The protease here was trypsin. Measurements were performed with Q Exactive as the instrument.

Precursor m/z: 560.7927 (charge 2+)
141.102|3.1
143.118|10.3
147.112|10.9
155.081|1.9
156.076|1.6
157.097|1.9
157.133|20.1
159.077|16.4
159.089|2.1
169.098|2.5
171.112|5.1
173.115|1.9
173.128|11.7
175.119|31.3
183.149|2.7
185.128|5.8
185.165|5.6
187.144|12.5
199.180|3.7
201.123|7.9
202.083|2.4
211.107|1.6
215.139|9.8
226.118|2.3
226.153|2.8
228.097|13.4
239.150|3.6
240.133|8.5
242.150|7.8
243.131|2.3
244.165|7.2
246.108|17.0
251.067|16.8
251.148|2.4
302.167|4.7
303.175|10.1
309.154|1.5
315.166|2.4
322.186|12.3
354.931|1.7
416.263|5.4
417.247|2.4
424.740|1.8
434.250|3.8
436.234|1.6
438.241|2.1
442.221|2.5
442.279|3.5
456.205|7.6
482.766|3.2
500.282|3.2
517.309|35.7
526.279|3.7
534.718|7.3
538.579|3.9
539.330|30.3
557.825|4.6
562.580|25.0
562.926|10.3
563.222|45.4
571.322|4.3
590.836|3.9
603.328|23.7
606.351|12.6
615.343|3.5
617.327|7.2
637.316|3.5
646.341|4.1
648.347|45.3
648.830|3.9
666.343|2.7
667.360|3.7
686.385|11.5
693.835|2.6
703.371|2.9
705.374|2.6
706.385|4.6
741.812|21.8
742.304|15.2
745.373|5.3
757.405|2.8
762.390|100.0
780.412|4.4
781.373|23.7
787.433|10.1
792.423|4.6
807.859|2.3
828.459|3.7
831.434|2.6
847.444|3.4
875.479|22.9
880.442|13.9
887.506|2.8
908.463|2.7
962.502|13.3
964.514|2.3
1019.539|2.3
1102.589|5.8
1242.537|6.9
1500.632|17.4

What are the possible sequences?
1. TGSLNMTLQR, probability 99%

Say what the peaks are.
m/z 159.077: b2
m/z 175.119: y1
m/z 228.097: b3-H2O
m/z 246.108: b3
m/z 303.175: y2
m/z 315.166: SLN internal
m/z 416.263: y3
m/z 438.241: y7^2
m/z 456.205: b5-NH3
m/z 500.282: y4-NH3
m/z 517.309: y4
m/z 648.347: y5
m/z 745.373: y6-NH3
m/z 762.390: y6
m/z 875.479: y7
m/z 962.502: y8
m/z 1019.539: y9

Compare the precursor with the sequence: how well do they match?
The calculated m/z is 560.7926, so the error is +0.2 ppm.